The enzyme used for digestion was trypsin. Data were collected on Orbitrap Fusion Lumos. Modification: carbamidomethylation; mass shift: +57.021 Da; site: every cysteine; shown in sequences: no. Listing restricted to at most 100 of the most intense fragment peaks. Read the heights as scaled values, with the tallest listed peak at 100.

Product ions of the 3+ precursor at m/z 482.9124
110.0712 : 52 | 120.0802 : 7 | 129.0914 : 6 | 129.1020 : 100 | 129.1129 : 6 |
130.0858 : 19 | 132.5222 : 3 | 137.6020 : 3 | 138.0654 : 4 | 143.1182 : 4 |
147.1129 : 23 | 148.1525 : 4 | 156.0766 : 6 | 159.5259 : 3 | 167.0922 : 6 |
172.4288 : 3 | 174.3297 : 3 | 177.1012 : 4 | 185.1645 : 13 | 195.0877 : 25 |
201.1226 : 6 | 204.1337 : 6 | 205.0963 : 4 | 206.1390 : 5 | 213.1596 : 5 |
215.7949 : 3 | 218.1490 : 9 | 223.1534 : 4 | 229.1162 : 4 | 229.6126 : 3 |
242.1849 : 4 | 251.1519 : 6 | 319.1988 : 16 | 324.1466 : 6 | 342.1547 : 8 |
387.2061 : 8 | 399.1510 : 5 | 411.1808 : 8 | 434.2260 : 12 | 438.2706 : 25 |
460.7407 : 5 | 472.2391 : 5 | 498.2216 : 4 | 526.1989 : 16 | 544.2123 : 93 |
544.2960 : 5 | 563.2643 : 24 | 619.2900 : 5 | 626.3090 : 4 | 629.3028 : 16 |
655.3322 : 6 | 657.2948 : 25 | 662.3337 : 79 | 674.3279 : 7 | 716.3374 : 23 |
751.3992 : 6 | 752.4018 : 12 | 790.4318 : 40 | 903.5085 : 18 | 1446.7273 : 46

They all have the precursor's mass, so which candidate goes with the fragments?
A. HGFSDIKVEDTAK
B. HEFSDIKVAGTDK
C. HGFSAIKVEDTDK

A, i.e. HGFSDIKVEDTAK.

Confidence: 99%
Assigned peaks: Imm-H at 110.0712, Imm-F at 120.0802, y1-H2O at 129.1020, y1-NH3 at 130.0858, y1 at 147.1129, a2 at 167.0922, int GF-CO at 177.1012, b2 at 195.0877, y2-NH3 at 201.1226, int GF at 205.0963, y2 at 218.1490, int DI at 229.1162, int IK at 242.1849, y3 at 319.1988, b3-H2O at 324.1466, b3 at 342.1547, y7-NH3²⁺ at 387.2061, b4-H2O at 411.1808, y4 at 434.2260, int KVED at 472.2391, b5-H2O at 526.1989, b5 at 544.2123, y5 at 563.2643, a6 at 629.3028, y12²⁺ at 655.3322, b6 at 657.2948, y6 at 662.3337, y7 at 790.4318, y8 at 903.5085